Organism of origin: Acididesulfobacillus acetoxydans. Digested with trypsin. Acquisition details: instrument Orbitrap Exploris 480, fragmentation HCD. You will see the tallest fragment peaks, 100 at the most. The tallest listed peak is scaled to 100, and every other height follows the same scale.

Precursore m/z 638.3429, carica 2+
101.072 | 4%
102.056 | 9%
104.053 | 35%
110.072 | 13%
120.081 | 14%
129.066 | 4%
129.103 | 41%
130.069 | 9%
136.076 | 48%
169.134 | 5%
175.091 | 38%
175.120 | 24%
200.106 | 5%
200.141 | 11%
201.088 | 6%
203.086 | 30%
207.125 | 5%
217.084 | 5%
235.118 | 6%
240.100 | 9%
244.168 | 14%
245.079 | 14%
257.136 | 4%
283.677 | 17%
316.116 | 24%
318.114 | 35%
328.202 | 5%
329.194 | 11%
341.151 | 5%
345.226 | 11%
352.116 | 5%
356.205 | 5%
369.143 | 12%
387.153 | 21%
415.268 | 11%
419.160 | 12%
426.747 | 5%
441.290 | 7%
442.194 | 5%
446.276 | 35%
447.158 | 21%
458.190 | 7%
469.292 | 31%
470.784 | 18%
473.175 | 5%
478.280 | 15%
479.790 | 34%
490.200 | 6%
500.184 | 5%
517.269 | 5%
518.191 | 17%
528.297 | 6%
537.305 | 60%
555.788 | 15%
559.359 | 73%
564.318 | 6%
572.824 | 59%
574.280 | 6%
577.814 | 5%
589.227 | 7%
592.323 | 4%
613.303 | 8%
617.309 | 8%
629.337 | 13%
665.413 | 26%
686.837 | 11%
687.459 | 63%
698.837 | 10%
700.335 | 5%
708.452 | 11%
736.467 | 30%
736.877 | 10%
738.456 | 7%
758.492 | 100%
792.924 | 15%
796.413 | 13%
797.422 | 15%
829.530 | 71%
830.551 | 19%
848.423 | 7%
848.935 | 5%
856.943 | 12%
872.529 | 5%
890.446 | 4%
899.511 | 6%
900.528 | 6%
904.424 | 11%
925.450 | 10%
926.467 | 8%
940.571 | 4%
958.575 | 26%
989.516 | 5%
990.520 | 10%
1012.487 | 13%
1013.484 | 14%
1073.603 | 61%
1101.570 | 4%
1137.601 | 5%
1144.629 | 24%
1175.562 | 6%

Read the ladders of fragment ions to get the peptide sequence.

Charge 2+ and m/z 638.3429 put the neutral mass of the precursor at 1274.671 Da.

y ladder, read from the C-terminal end, beginning with water plus a proton (19.018):
y1 175.120: +156.102 = R
y3 345.226: +170.106 = tentatively A + V, or G + L/I, order unknown
y4 446.276: +101.050 = T
y5 559.359: +113.083 = L/I
y6 687.459: +128.100 = K
y7 758.492: +71.033 = A
y8 829.530: +71.038 = A
y9 958.575: +129.045 = E
y10 1073.603: +115.028 = D
y11 1144.629: +71.026 = A
Going from the last y ion to the whole peptide (MH+): 131.05 = M

b ladder, starting at 1.007 for a proton, read from the N-terminus:
b2 203.086: +202.079 = tentatively A + M, or C + V, or D + S, or T + T, order unknown
b3 318.114: +115.028 = D
b4 447.158: +129.044 = E
b5 518.191: +71.033 = A
b6 589.227: +71.036 = A
b? 1101.570: +512.343 = a stretch that the mass alone does not identify
Step from the final b ion to the whole peptide (MH+ - H2O): 156.10 = R

Sequence with mass gaps: MADEAAKLT[170.106]R. L stands for leucine or isoleucine, which have the same mass.

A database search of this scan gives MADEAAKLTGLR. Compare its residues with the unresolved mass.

- GL: calculated 170.106, observed 170.106
Peptide mass: 1274.665 Da (calculated).

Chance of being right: 99%
Assigned peaks: 102.056 -> immonium E, 104.053 -> immonium M, 175.091 -> a(2), 175.120 -> y(1), 200.141 -> int(AK), 201.088 -> int(EA), 203.086 -> b(2), 217.084 -> int(DE-CO), 245.079 -> int(DE), 316.116 -> int(ADE), 318.114 -> b(3), 328.202 -> y(3)-NH3, 345.226 -> y(3), 387.153 -> int(ADEA), 415.268 -> y(8) 2+, 419.160 -> a(4), 446.276 -> y(4), 447.158 -> b(4), 470.784 -> y(9)-H2O 2+, 479.790 -> y(9) 2+, 490.200 -> a(5), 500.184 -> b(5)-H2O, 518.191 -> b(5), 528.297 -> y(10)-H2O 2+, 537.305 -> y(10) 2+, 559.359 -> y(5), 572.824 -> y(11) 2+, 589.227 -> b(6), 629.337 -> prec-H2O 2+, 687.459 -> y(6), 758.492 -> y(7), 829.530 -> y(8), 940.571 -> y(9)-H2O, 958.575 -> y(9), 1073.603 -> y(10), 1101.570 -> b(11), 1144.629 -> y(11)
Looks chimeric with: RAQIPVAYSEGFNPHPK [z=3] - 244.168 -> y(2), 356.205 -> b(3), 469.292 -> b(4), 478.280 -> y(4), 592.323 -> y(5), 665.413 -> b(6), 796.413 -> y(7), 899.511 -> b(8), 1012.487 -> y(9), 1175.562 -> y(10)